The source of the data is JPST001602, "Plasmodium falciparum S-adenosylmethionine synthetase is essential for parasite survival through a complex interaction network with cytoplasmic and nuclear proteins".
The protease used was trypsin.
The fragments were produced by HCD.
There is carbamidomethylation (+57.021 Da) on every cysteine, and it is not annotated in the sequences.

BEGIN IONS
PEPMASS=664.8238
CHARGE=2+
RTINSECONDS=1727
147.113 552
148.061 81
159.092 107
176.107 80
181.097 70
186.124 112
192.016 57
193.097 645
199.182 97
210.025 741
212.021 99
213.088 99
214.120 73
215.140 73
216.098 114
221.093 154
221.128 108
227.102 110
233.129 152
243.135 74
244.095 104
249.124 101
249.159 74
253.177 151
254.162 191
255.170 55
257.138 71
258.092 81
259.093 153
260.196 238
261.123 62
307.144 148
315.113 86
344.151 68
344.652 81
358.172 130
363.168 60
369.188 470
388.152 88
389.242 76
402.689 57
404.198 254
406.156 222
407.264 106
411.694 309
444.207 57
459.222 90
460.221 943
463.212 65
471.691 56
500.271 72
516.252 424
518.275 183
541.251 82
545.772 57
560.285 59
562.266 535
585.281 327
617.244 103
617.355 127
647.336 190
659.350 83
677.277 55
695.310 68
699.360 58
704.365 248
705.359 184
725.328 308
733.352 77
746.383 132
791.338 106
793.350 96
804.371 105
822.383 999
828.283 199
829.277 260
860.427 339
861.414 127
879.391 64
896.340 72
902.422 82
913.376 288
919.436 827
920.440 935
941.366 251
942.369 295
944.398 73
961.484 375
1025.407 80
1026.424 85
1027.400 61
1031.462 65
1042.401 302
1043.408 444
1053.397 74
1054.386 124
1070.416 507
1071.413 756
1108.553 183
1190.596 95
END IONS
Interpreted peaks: 193.097 (a2) | 147.113 (y1) | 961.484 (y8) | 860.427 (y7) | 260.196 (y2) | 518.275 (y4) | 1108.553 (y9) | 221.093 (b2) | 746.383 (y6) | 617.355 (y5) | 793.350 (b7-H2O) | 389.242 (y3) | 500.271 (y4-H2O) | 545.772 (y9-H2O²⁺)
Likeliest peptide: GYFTNEVEELK - confident
Mods: none; Elemental formula: C60H89N13O21; Monoisotopic mass: 1327.6296 Da; Precursor mass error: +2.6 ppm; Explained intensity: 16%; Bond coverage: 9 of 10; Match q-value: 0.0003; Stretches of unproven order: G1-Y2